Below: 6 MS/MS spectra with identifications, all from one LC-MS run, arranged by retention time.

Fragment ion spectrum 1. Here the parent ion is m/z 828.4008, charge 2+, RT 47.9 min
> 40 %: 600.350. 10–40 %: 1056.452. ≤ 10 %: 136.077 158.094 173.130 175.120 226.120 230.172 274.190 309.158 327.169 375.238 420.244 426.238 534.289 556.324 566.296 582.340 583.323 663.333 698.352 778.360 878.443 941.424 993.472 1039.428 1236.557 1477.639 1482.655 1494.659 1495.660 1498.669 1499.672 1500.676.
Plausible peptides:
1. [TMTpro]-DNEDYDPQTVR - very high, 99%
Interpreted peaks:
immonium Y	136.077
y1-NH3	158.094
y1	175.120
internal PQ	226.120
y2	274.190
internal PQT-H2O	309.158
internal PQT	327.169
y3	375.238
b1	420.244
internal PQTV	426.238
b2	534.289
y5-H2O	582.340
y5-NH3	583.323
y5	600.350
b3	663.333
y6-NH3	698.352
b4	778.360
y7	878.443
b5	941.424
y8	993.472
b6-NH3	1039.428
b6	1056.452
y10	1236.557

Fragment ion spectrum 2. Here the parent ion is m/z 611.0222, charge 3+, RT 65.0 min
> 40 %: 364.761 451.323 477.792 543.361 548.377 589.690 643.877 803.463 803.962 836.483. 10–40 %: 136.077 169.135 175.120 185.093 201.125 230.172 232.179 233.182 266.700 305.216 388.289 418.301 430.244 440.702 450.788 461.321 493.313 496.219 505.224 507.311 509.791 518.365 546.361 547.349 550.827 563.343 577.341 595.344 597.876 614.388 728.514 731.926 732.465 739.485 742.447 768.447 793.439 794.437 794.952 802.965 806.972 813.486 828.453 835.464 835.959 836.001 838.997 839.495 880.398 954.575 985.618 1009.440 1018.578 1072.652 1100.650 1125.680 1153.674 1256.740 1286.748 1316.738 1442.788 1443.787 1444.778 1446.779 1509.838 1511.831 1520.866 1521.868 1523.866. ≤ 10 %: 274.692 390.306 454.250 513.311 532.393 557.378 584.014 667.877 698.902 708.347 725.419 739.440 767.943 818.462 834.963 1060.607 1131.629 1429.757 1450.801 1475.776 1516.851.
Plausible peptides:
1. [TMTpro]-RVPVM[Oxidation]DAQYK[TMTpro] - high, 90%
Interpreted peaks:
immonium Y	136.077
tag ion	305.216
y1	451.323
b1	461.321
b6++	509.791
a2	532.393
b2-NH3	543.361
precursor-CH4SO+++	589.690
y2	614.388
y3-NH3	725.419
b4-NH3	739.485
y3	742.447
y4	813.486
b6-CH4SO	954.575
b6	1018.578
b8-CH4SO	1153.674
b9-CH4SO	1316.738

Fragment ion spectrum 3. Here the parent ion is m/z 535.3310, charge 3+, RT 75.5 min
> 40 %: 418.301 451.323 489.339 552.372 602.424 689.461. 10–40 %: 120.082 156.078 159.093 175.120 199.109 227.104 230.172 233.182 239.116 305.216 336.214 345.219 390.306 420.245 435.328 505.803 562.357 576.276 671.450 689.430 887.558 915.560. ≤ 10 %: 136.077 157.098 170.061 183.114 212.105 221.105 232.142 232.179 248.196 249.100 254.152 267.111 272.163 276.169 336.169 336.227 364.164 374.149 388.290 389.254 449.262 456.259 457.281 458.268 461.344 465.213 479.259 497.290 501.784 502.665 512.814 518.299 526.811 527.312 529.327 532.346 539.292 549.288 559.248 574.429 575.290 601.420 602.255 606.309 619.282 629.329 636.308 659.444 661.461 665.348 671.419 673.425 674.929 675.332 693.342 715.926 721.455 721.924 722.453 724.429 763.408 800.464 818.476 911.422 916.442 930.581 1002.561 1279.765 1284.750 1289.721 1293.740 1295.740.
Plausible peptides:
1. [TMTpro]-LALSPEHTK[TMTpro] - very high, 99%
Interpreted peaks:
internal PE-CO	199.109
internal HT-H2O	221.105
internal PE	227.104
internal HT	239.116
internal EH-H2O	249.100
internal ALS-H2O	254.152
internal EH	267.111
internal ALS	272.163
tag ion	305.216
y3-H2O++	336.214
y3++	345.219
internal PEH	364.164
a1	390.306
b1	418.301
y5-H2O++	449.262
y1	451.323
y5++	458.268
a2	461.344
internal PEHT	465.213
b2	489.339
y6++	501.784
b7++	526.811
b7++ iso1	527.312
precursor-H2O+++	529.327
y2	552.372
a3	574.429
b3	602.424
a4	661.461
y3-H2O	671.419
b4-H2O	671.450
y3	689.430
b4	689.461
y4-H2O	800.464
y4	818.476
a6	887.558
b6	915.560
y6	1002.561

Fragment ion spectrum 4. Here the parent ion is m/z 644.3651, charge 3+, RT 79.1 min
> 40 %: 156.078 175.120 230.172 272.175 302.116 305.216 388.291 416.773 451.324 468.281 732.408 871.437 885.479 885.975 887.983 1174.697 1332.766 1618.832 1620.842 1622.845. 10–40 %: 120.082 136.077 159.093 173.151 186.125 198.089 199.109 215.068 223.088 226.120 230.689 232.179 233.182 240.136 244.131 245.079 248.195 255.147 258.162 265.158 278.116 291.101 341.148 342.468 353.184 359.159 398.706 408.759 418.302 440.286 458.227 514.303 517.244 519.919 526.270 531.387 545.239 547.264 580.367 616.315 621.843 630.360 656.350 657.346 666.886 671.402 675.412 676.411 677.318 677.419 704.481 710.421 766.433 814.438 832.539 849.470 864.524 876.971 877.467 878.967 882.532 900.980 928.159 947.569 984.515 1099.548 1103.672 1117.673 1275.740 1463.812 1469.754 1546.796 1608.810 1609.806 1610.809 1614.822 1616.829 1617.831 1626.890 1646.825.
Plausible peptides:
1. [TMTpro]-YMGTGGIDQK[TMTpro]PR - very high, 99%
Interpreted peaks:
immonium Y	136.077
y1	175.120
y2-NH3	255.147
y2	272.175
tag ion	305.216
y4++	416.773
a1	440.286
b1	468.281
b3	656.350
y10++	666.886
y3	704.481
y11++	732.408
y4	832.539
b6	871.437
y5	947.569
b7	984.515
b8	1099.548
y7	1117.673
y8	1174.697
y9	1275.740
y10	1332.766
y11	1463.812

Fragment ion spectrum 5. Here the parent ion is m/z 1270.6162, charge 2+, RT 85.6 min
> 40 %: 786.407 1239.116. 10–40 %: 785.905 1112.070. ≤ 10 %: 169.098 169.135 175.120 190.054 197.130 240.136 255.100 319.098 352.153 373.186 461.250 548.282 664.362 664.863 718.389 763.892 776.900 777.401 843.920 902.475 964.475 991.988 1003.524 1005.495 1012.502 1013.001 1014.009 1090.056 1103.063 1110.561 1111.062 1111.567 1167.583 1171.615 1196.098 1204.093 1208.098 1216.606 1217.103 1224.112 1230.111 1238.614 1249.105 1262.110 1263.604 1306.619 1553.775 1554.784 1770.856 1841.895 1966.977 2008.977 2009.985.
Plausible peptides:
1. [Acetyl]-M[Oxidation]EPVPAATDGGERPATPSGLSASQR - high, 90%
Interpreted peaks:
y1	175.120
b1	190.054
internal PAA	240.136
b2-CH4SO	255.100
b2	319.098
b3-CH4SO	352.153
y3-NH3	373.186
y4	461.250
y5	548.282
y13++	664.362
y13++ iso1	664.863
y7	718.389
y16-H2O++	776.900
y16++	785.905
y16++ iso1	786.407
y9	902.475
y10	1003.524
y23-NH3++	1103.063
y23++	1111.567
y23++ iso1	1112.070
y24-NH3++	1167.583
y12	1171.615
precursor-CH4SO++	1238.614
precursor-NH3++	1262.110
y16-NH3	1553.775
y16-NH3 iso1	1554.784
y21-NH3	2008.977

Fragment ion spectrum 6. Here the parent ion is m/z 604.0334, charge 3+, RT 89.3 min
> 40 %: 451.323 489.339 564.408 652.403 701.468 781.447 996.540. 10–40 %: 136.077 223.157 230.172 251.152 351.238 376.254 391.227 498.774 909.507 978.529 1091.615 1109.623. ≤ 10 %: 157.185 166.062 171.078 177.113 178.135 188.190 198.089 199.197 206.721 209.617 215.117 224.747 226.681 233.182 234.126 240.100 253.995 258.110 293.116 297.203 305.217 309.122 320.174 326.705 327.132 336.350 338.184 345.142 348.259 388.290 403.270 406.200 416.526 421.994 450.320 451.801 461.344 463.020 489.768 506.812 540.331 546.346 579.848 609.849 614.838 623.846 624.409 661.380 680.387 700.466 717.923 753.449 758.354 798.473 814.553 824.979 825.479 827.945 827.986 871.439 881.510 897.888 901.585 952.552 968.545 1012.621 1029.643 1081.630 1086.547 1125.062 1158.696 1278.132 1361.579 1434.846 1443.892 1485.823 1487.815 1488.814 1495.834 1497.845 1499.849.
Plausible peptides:
1. [TMTpro]-ALYEQSLHIK[TMTpro] - very high, 99%
Interpreted peaks:
immonium Y	136.077
internal LH-CO	223.157
internal EQ-H2O	240.100
internal LH	251.152
internal EQ	258.110
internal YE	293.116
tag ion	305.217
internal SLH-H2O	320.174
internal EQS-H2O	327.132
internal SLH	338.184
internal EQS	345.142
a1	348.259
y3++	351.238
b1	376.254
internal LYE	406.200
y1	451.323
a2	461.344
b2	489.339
y6-NH3++	506.812
y2	564.408
y7++	579.848
b8-H2O++	614.838
b8++	623.846
a3	624.409
b3	652.403
y8++	661.380
b9++	680.387
y3	701.468
y9++	717.923
a4	753.449
b4	781.447
y4	814.553
a5	881.510
y5	901.585
b5	909.507
a6	968.545
b6-H2O	978.529
b6	996.540
y6-NH3	1012.621
y6	1029.643
a7	1081.630
b7-H2O	1091.615
b7	1109.623
y7	1158.696
y9	1434.846

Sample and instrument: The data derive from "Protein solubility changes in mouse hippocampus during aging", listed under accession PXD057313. The sample was sourced from Mus musculus. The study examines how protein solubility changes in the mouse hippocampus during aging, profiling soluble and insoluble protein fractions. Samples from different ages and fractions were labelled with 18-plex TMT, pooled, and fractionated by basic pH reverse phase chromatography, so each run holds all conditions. Sample details: run type: fraction series; material: hippocampus; fraction: 9. The protein sample was treated with trypsin for digestion. Instrument used: Orbitrap Exploris 480. Fragmentation used: HCD.